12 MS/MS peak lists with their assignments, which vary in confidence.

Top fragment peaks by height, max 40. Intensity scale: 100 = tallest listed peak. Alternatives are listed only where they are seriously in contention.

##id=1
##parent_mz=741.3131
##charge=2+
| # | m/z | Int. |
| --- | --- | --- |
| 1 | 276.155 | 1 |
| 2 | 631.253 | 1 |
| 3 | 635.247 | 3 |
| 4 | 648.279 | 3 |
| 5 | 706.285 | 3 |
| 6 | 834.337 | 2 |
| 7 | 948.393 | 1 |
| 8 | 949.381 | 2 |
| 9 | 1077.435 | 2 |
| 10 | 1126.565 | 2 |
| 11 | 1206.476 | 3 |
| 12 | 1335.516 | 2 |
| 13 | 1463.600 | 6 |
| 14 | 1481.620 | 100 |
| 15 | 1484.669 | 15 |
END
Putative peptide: M[Oxidation]EQFT[Dehydrated]AQNEEEK
Estimated probability: 0.20
Alternatives: M[Oxidation]E[Dehydrated]QFTAQNEEEK (confidence 0.15)
Assignments (top candidate):
276.155: y_2
631.253: y_5-NH3
635.247: b_5
648.279: y_5
706.285: b_6
834.337: b_7
948.393: b_8
1077.435: b_9
1206.476: b_10
1335.516: b_11
1481.620: p

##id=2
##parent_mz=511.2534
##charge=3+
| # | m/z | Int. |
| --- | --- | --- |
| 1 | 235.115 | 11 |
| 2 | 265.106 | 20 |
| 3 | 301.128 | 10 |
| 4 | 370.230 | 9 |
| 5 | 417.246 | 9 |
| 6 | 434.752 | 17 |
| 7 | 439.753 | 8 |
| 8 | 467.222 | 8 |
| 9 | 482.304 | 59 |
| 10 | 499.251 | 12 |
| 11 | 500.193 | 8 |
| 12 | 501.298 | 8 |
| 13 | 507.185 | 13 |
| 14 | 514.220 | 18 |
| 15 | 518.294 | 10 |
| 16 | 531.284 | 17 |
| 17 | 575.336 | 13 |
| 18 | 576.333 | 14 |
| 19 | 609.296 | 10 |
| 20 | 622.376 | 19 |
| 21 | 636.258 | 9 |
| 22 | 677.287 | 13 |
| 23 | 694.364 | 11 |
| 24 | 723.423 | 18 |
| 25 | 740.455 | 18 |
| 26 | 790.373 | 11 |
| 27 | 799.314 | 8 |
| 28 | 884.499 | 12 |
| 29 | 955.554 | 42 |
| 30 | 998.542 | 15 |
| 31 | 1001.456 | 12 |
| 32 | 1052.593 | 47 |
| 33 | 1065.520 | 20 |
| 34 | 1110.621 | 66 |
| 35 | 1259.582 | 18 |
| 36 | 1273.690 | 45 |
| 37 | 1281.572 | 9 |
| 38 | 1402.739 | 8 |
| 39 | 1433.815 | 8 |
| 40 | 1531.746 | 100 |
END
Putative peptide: unidentified

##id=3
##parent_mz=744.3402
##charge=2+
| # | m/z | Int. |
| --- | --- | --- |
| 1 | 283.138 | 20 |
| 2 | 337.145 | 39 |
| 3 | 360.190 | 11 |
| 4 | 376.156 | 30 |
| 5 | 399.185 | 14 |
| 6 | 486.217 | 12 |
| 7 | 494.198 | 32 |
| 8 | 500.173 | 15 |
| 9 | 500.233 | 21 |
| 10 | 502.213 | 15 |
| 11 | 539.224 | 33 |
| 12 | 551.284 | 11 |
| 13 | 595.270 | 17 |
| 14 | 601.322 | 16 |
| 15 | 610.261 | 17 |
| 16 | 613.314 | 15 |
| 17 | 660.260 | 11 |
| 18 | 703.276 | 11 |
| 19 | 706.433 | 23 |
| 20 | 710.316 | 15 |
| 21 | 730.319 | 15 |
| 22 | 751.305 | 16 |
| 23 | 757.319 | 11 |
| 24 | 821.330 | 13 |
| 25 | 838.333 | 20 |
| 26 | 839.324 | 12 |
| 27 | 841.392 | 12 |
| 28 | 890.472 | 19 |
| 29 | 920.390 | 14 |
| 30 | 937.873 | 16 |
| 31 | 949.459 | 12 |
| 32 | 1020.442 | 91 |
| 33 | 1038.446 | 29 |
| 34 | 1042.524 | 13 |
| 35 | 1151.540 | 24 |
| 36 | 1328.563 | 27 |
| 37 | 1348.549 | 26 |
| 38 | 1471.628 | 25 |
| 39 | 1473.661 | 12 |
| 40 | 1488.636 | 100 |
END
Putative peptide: YFGGNPDSVTIFGN
Estimated probability: 0.85
PTMs: none | Organism: Mus musculus | Cleavage: one end was not made by the enzyme
Assignments:
337.145: y_3
399.185: PDSV internal
500.233: PDSVT internal
539.224: b_5
551.284: y_5
613.314: PDSVTI internal
751.305: b_7
838.333: b_8
920.390: b_9-NH3
949.459: y_9
1020.442: b_10-H2O
1038.446: b_10
1151.540: b_11

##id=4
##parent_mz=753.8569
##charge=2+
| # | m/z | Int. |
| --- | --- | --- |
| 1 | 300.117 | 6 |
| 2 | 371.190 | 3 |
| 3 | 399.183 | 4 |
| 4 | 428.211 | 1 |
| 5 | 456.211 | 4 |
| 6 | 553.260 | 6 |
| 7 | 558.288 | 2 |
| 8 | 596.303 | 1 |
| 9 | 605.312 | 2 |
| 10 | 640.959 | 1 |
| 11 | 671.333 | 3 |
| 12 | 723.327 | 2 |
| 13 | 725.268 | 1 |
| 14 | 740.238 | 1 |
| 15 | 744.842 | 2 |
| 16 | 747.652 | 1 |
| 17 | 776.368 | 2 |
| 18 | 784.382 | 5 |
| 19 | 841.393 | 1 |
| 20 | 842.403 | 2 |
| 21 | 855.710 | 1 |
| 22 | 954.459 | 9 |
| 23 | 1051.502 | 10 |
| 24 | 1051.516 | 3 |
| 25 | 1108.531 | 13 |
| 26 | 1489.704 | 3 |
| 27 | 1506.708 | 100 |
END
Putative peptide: APASPTAADPATPQDP
Estimated probability: 0.60
Assignments:
456.211: y_4
596.303: b_7
744.842: p-H2O^2+
1051.502: b_12
1506.708: p

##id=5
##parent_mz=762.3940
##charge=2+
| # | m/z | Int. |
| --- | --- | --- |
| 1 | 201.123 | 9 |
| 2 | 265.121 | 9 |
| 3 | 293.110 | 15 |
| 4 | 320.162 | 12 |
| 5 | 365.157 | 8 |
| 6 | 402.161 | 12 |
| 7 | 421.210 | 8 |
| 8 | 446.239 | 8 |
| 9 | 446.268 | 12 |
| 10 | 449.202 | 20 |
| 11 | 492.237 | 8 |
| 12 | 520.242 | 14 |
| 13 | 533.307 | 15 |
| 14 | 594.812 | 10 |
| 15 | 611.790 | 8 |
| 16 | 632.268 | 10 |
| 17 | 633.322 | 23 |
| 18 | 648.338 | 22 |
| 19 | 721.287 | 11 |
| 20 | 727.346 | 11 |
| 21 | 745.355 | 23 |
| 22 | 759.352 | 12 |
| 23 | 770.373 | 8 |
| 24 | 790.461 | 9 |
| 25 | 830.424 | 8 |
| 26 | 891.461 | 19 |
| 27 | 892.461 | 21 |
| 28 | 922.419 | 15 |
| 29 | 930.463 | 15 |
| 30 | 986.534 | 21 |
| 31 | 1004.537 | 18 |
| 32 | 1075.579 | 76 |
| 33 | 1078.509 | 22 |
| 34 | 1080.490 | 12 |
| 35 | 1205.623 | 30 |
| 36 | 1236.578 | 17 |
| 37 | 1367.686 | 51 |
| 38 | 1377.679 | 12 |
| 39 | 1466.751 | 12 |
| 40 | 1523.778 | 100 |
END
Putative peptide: GVYEALKDDSWLK
Estimated probability: 0.99
PTMs: none | Organism: Mus musculus | Cleavage: one end was not made by the enzyme
Assignments:
320.162: b_3
421.210: a_4
446.239: y_7^2+
446.268: y_3
449.202: b_4
520.242: b_5
533.307: y_4
633.322: b_6
648.338: y_5
745.355: y_6-H2O
891.461: y_7
892.461: y_7 isotope
986.534: y_8-H2O
1004.537: y_8
1075.579: y_9
1078.509: b_10
1367.686: y_11
1377.679: b_12
1466.751: y_12
1523.778: p

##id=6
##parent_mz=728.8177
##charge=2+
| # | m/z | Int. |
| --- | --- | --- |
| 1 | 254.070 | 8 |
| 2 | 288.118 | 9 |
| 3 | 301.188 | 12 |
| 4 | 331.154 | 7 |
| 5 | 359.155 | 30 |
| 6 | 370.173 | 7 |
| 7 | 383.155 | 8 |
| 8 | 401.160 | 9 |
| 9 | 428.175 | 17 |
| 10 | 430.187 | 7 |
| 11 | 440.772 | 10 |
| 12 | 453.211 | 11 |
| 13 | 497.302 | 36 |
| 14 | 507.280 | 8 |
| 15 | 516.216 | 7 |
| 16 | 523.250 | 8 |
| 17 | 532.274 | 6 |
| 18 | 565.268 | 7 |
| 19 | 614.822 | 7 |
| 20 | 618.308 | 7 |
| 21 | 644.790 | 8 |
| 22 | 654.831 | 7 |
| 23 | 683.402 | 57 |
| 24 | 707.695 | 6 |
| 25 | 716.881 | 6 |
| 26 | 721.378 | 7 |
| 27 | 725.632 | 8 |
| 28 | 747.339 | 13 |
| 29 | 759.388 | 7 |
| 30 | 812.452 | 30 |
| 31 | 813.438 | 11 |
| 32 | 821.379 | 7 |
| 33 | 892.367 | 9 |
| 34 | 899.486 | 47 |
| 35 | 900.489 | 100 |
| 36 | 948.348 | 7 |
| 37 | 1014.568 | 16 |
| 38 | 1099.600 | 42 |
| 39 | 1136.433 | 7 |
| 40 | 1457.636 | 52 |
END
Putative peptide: none found

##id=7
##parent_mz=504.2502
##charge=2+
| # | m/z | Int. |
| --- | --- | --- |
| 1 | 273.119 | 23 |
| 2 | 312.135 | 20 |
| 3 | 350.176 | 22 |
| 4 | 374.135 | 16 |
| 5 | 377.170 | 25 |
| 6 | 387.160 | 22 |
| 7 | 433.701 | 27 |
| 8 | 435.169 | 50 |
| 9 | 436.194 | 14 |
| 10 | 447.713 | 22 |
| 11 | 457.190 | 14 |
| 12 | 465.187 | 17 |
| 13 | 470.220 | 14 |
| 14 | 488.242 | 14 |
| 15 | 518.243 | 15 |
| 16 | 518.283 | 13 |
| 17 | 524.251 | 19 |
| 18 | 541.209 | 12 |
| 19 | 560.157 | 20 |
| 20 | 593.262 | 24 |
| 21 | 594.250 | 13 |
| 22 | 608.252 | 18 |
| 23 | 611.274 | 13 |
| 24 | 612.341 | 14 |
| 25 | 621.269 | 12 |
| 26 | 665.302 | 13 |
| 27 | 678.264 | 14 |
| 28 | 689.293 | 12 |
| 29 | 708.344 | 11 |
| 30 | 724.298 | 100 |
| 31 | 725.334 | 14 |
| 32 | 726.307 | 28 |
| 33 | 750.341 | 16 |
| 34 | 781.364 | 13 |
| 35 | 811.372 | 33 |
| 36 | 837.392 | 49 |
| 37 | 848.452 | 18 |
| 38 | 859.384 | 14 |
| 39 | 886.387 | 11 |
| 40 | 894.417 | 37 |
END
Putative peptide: LGLMS[Dehydrated]FSDR
Estimated probability: 0.80
Alternatives: LGLMSFS[Dehydrated]DR (confidence 0.05)
Organism: Mus musculus
Assignments (top candidate):
273.119: y_2-NH3
435.169: MS[Dehydrated]FS internal
447.713: y_8^2+
524.251: y_4
593.262: y_5
724.298: y_6
837.392: y_7
894.417: y_8

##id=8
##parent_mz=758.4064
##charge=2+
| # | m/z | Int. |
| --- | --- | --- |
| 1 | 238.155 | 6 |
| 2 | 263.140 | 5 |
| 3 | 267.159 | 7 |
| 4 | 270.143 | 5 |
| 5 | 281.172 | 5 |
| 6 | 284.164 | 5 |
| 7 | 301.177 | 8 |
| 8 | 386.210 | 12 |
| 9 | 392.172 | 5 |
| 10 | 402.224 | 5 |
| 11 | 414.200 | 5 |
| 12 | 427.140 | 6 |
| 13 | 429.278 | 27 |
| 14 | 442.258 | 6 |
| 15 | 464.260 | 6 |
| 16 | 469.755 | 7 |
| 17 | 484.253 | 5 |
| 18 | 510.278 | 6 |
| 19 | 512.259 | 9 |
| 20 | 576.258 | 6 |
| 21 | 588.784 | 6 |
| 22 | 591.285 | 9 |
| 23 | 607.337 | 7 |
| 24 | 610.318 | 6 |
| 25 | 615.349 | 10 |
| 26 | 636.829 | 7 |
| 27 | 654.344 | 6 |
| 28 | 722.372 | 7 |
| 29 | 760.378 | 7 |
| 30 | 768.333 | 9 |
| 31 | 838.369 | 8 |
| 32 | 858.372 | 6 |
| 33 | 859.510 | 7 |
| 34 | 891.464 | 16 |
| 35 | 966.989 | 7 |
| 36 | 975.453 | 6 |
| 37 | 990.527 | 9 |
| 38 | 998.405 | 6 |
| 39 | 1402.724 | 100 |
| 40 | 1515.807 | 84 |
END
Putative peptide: IPSVEVFEGEPGKK
Estimated probability: 0.90
PTMs: none | Organism: Mus musculus | Cleavage: one end was not made by the enzyme
Assignments:
429.278: y_4
615.349: y_6
891.464: y_8
990.527: y_9
1402.724: y_13
1515.807: p

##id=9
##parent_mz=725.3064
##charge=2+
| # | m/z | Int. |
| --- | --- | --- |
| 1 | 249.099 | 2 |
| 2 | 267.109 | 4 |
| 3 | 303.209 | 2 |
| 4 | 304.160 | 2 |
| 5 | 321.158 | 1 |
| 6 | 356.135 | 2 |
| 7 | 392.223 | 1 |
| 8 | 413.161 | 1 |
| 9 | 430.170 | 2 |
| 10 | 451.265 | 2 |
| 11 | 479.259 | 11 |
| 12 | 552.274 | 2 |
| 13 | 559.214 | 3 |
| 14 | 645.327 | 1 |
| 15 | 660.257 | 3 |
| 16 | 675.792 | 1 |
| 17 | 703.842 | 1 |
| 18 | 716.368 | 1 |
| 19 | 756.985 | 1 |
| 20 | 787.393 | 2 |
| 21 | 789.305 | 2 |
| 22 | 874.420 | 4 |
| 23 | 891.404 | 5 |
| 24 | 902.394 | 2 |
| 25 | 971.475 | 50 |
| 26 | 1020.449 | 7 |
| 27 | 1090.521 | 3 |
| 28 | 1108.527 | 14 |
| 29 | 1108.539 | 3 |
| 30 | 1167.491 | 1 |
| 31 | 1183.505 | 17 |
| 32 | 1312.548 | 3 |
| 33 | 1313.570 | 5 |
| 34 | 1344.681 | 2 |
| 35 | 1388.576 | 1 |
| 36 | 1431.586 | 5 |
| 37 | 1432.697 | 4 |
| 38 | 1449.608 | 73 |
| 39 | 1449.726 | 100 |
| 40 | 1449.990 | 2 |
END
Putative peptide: HEYETELEDER
Estimated probability: 0.90
PTMs: none | Organism: Mus musculus | Cleavage: one end was not made by the enzyme
Assignments:
249.099: b_2-H2O
267.109: b_2
304.160: y_2
430.170: b_3
559.214: b_4
660.257: b_5
789.305: b_6
891.404: y_7
902.394: b_7
1020.449: y_8
1183.505: y_9
1312.548: y_10
1449.608: p

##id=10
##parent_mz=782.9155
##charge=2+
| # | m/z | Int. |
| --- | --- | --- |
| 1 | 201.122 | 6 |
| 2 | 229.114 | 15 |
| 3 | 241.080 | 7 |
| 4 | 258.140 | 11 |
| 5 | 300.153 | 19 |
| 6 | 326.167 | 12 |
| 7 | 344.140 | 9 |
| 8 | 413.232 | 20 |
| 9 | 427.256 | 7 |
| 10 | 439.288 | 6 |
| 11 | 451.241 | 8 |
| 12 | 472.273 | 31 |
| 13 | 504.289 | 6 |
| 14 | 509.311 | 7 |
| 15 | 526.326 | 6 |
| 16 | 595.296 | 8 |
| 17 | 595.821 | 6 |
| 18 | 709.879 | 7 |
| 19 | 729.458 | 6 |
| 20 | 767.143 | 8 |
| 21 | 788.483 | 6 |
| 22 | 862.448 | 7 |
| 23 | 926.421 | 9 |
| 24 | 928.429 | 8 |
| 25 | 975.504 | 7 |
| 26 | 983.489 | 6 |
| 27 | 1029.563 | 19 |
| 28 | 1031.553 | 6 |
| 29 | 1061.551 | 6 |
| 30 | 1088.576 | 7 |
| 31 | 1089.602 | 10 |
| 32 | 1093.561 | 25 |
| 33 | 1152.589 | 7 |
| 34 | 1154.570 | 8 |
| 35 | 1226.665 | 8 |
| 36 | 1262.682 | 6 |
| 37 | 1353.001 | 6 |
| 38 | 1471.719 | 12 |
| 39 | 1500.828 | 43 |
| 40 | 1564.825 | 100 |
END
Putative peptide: DLAILLGM[Oxidation]LDPVEK with a sodium ion in place of a proton (+21.982 Da) (unlocalised)
Estimated probability: 0.40
Assignments:
201.122: a_2
229.114: b_2
258.140: y_2-H2O
300.153: b_3
326.167: PVE internal
413.232: b_4
472.273: y_4
526.326: b_5
926.421: y_8
975.504: y_9-CH4SO
1093.561: b_10
1152.589: y_10
1564.825: p

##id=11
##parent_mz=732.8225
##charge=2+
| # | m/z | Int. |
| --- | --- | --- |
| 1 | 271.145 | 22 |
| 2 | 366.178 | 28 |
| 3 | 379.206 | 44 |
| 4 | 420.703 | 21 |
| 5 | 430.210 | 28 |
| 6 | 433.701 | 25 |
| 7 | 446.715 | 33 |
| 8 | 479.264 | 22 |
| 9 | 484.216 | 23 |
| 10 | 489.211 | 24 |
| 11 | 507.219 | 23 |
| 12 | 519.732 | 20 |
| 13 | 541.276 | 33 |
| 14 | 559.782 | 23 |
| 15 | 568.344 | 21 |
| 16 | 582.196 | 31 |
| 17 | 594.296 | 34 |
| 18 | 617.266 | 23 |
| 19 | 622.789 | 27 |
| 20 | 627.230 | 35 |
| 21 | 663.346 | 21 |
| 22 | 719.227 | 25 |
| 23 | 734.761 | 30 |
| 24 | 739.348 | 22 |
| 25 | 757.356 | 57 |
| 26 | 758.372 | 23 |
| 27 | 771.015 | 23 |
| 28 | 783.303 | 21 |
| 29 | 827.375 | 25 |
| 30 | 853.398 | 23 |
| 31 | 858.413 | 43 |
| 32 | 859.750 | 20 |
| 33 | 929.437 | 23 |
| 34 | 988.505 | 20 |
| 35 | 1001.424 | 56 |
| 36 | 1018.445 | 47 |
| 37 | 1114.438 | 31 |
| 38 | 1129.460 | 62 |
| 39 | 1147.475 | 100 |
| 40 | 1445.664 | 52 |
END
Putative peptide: HQIQSYTC[Carbamidomethyl]EIDA
Estimated probability: 0.99
PTMs: carbamidomethylation on C8 | Organism: Mus musculus | Cleavage: one end was not made by the enzyme
Assignments:
379.206: b_3
420.703: b_7-H2O^2+
594.296: b_5
739.348: b_6-H2O
757.356: b_6
1129.460: b_9-H2O
1147.475: b_9

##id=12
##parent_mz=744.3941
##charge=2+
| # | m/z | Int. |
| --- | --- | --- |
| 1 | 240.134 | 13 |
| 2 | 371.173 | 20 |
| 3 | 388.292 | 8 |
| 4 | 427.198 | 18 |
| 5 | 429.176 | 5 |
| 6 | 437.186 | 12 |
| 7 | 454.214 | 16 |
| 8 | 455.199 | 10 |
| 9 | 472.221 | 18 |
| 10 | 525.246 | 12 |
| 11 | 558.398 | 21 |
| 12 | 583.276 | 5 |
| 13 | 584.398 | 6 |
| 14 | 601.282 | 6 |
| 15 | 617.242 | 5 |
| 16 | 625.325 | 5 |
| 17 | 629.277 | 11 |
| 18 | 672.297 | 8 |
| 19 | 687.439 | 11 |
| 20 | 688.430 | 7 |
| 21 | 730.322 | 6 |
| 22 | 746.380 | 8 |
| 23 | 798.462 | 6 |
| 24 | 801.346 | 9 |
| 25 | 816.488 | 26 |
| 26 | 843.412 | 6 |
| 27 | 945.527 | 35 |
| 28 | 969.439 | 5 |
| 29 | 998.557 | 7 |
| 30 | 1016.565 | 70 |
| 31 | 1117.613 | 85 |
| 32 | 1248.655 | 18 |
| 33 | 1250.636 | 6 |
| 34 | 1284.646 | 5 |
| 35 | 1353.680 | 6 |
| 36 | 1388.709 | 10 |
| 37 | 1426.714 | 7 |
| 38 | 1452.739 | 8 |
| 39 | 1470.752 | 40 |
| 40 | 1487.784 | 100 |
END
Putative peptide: [Delta:H(2)C(2)]-VNMTAEEEGLLKK
Estimated probability: 0.80
Assignments:
240.134: b_2
371.173: b_3
388.292: y_3
454.214: b_4-H2O
455.199: b_4-NH3
472.221: b_4
525.246: b_5-H2O
558.398: y_5
672.297: b_6
687.439: y_6
801.346: b_7
816.488: y_7
945.527: y_8
998.557: y_9-H2O
1016.565: y_9
1117.613: y_10
1248.655: y_11
1487.784: p

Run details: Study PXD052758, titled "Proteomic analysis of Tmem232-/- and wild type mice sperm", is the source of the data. Sampled organism(s): Mus musculus. The proteins had been digested by trypsin. Acquisition was done on timsTOF Pro. Fragment peaks have been charge-reduced to 1+ wherever their charge could be determined.